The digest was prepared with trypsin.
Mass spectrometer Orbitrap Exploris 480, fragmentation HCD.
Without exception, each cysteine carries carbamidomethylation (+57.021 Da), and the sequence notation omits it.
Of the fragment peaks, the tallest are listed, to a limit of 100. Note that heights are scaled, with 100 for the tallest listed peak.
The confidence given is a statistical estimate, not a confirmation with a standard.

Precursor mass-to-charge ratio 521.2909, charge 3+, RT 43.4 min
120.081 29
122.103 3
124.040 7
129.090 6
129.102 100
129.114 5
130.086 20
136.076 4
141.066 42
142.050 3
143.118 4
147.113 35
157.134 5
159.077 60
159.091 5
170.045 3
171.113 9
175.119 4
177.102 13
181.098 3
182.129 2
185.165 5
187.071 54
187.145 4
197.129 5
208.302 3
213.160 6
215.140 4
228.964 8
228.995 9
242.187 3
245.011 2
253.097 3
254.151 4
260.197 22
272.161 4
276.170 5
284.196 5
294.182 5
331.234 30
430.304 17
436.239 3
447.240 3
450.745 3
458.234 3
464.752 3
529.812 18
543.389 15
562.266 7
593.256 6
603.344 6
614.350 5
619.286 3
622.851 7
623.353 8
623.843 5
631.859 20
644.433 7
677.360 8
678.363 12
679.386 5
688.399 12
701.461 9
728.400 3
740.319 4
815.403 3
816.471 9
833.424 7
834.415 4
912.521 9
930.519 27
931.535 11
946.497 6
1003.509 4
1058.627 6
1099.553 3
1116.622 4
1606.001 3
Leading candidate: GEIGFKNDGTLVAIK, 0.99
Chemical formula: C70H116N18O22
Neutral mass: 1560.851 Da
Assignments: 120.081 -> imm(F); 129.102 -> y1-H2O+; 130.086 -> y1-NH3+; 143.118 -> internal IG-CO; 147.113 -> y1+; 159.077 -> a2+; 171.113 -> internal IG; 185.165 -> internal LV-CO; 187.071 -> b2+; 187.145 -> internal TL-CO; 197.129 -> internal TL-H2O; 213.160 -> internal LV; 215.140 -> internal TL; 242.187 -> y2-H2O+; 260.197 -> y2+; 272.161 -> a3+; 276.170 -> internal FK; 284.196 -> internal LVA; 331.234 -> y3+; 430.304 -> y4+; 529.812 -> y10++; 543.389 -> y5+; 603.344 -> y11++; 622.851 -> y12-H2O++; 623.353 -> y12-NH3++; 631.859 -> y12++; 644.433 -> y6+; 679.386 -> y13-H2O++; 688.399 -> y13++; 701.461 -> y7+; 816.471 -> y8+; 912.521 -> y9-H2O+; 930.519 -> y9+; 1058.627 -> y10+